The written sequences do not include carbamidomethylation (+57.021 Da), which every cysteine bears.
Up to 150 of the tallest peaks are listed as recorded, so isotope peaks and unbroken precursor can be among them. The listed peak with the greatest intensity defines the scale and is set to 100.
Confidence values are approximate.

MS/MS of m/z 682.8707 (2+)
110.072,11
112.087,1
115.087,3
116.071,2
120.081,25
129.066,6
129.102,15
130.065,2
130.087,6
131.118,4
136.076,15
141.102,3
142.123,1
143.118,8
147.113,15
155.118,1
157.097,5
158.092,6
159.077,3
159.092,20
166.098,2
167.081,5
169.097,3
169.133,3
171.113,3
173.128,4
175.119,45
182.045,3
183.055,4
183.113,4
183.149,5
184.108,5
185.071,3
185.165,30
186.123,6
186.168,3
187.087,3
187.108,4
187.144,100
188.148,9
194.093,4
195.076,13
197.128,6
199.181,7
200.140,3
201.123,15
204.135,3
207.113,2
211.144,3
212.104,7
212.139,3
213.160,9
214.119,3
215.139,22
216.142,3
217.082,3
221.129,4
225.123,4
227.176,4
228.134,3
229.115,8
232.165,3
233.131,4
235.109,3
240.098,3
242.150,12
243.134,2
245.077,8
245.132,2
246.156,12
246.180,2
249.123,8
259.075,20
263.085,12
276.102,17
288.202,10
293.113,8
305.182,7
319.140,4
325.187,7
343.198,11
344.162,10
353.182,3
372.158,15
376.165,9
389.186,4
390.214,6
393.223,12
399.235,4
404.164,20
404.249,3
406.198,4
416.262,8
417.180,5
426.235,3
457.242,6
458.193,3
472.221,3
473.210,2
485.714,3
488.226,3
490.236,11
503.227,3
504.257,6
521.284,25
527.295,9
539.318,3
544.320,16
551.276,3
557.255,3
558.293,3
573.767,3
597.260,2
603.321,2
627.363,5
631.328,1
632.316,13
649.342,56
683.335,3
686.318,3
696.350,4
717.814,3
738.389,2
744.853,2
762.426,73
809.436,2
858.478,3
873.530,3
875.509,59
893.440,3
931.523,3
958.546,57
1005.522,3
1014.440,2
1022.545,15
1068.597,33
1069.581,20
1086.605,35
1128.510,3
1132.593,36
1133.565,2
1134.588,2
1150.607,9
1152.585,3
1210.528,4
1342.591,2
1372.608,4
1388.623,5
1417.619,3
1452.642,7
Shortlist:
  TLQM(+15.99)IIQQFAR: almost certain, 99%
Theoretical neutral mass: 1363.7282 Da | Error: -1.0 ppm | Bonds covered: 9 of 10 | Neutral mass: 1363.727 Da
Explained peaks: 187.144 -> a2; 762.426 -> y6; 875.509 -> y7; 958.546 -> y8-CH4SO; 649.342 -> y5; 175.119 -> y1; 1086.605 -> y9-CH4SO; 120.081 -> immonium F; 521.284 -> y4; 215.139 -> b2; 276.102 -> internal QM(+15.99); 1022.545 -> y8; 632.316 -> y5-NH3; 393.223 -> y3; 242.150 -> internal LQ; 246.156 -> y2; 343.198 -> b3; 490.236 -> b4; 1150.607 -> y9; 188.148 -> a2 M+1; 325.187 -> b3-H2O; 199.181 -> internal II-CO; 504.257 -> y4-NH3; 158.092 -> y1-NH3; 197.128 -> b2-H2O; 227.176 -> internal II; 389.186 -> internal LQM(+15.99); 1005.522 -> y8-NH3; 472.221 -> b4-H2O; 539.318 -> b5-CH4SO; 216.142 -> b2 M+1; 858.478 -> y7-NH3; 426.235 -> b4-CH4SO; 473.210 -> b4-NH3; 603.321 -> b5; 112.087 -> immonium R-NH3

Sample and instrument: The study covers Spodoptera frugiperda and Trichoplusia ni. Recorded for this sample: strain: Sf21; material: cells; extract: tryptic peptides, high pH reversed-phase prefractionated; method: MaxQuant Andromeda peak list, HCD FTMS. Digestion enzyme: trypsin. The software merged each recognised isotope cluster into one peak at charge 1.